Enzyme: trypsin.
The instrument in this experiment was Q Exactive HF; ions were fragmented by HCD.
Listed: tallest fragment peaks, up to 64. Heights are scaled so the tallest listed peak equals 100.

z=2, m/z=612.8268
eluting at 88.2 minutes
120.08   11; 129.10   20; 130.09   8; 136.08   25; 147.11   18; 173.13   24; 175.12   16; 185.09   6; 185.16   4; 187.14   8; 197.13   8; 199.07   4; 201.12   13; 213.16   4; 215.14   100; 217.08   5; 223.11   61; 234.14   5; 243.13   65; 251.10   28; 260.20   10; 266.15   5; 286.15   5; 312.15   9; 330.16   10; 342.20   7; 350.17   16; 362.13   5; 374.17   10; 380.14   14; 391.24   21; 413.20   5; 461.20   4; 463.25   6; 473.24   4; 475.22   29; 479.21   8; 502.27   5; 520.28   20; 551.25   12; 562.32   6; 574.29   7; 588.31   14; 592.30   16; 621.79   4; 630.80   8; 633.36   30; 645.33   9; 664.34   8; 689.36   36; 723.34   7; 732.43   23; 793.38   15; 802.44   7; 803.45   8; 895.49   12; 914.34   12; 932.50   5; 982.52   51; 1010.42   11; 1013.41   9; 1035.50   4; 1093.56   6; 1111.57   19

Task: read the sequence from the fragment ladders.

The precursor appears at m/z 612.8268 with charge 2+; its neutral mass is 1223.639 Da.

In the y series, reading runs from the C-terminus and begins at water plus a proton (19.018):
y1 147.11: +128.09 = K
y2 260.20: +113.09 = L/I
y3 391.24: +131.04 = M
y4 520.28: +129.04 = E
y5 633.36: +113.08 = L/I
y6 732.43: +99.07 = V
y7 895.49: +163.06 = Y
y8 982.52: +87.03 = S
y9 1111.57: +129.05 = E
The last y ion falls 113.08 short of MH+, which corresponds to L/I

Stepping through the b ions from the N-terminus, beginning from a proton (1.007):
b2 243.13: +242.12 = tentatively E + L/I, or K + N, order unknown
b3 330.16: +87.03 = S
b5 592.30: +262.14 = tentatively V + Y, order unknown

The peptide matched here is IESYVIEMLK; its mass is calculated as 1223.647 Da. The steps do not tell L from I, so the letters chosen there are not shown by the ladders.

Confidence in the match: 99%
Annotated peaks:
y1 147.11
y2 260.20
y3 391.24
y4 520.28
y5 633.36
y6 732.43
y7 895.49
y8 982.52
y9 1111.57
b2 243.13
b3 330.16
b5 592.30
y1-H2O 129.10
y1-NH3 130.09
y4-H2O 502.27
y9-H2O 1093.56
b3-H2O 312.15
b5-H2O 574.29
a2 215.14
internal-VI-CO 185.16
internal-ES-H2O 199.07
internal-VI 213.16
internal-ES 217.08
internal-SY-CO 223.11
internal-SY 251.10
internal-VIE 342.20
internal-SYV 350.17
internal-ESY-H2O 362.13
internal-IEM 374.17
internal-ESY 380.14
internal-SYVI 463.25
internal-VIEM 473.24
internal-ESYV 479.21
immonium Y 136.08